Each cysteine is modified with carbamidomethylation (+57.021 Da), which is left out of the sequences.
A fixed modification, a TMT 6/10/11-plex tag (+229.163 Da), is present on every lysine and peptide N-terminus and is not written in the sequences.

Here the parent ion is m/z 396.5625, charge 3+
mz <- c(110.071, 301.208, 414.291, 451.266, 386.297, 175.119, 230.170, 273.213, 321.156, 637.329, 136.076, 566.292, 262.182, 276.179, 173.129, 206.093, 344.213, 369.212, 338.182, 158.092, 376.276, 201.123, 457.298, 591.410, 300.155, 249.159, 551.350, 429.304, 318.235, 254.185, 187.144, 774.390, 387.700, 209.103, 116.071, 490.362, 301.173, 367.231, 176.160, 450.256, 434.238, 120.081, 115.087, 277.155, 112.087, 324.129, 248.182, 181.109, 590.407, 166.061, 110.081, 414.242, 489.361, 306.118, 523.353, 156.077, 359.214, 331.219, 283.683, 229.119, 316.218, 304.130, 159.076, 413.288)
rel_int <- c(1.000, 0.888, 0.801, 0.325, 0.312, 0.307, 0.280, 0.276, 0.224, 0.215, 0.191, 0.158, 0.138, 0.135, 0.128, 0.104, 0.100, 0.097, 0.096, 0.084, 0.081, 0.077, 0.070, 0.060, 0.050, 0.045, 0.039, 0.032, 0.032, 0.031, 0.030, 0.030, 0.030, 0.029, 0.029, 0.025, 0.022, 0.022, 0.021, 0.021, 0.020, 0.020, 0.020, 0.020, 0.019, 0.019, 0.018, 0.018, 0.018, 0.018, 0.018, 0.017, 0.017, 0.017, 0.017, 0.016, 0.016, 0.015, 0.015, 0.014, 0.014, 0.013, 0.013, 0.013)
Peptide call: AIHADIYR, secure
Modifications: only the fixed ones | Elemental formula: C51[13C]4H87N14[15N]O14 | Calculated monoisotopic mass: 1186.6661 Da | Mass error: -0.4 ppm | Matched intensity: 83% | Backbone bonds with an ion: 7 of 7 | Observed mass: 1186.666 Da | Peptide ends: one end was not made by the enzyme | Order not fixed by the main ion series: none
Identified fragments:
110.071: imm(H)
301.208: b1
414.291: b2
451.266: y3
386.297: a2
175.119: y1
230.170: cleaved tag
273.213: a1
321.156: y2-NH3
637.329: y5
136.076: imm(Y)
566.292: y4
276.179: b3++
369.212: b5++
338.182: y2
158.092: y1-NH3
201.123: int(DI-CO)
300.155: int(ADI)
249.159: int(IY-CO)
551.350: b3
774.390: y6
387.700: y6++
209.103: int(HA)
434.238: y3-NH3
277.155: int(IY)
112.087: imm(R-NH3)
324.129: int(HAD)
181.109: int(HA-CO)
523.353: a3
229.119: int(DI)

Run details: Species listed for the study: Homo sapiens and Mus musculus. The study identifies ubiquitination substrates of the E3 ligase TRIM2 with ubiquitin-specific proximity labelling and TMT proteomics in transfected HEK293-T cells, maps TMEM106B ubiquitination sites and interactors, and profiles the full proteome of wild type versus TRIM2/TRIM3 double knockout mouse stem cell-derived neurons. The sample: method: TMT isobaric labelling, high pH reversed-phase fractionation, nanoLC-MS/MS DDA; fraction: fraction 10. The protease here was trypsin. The method of fragmentation was HCD.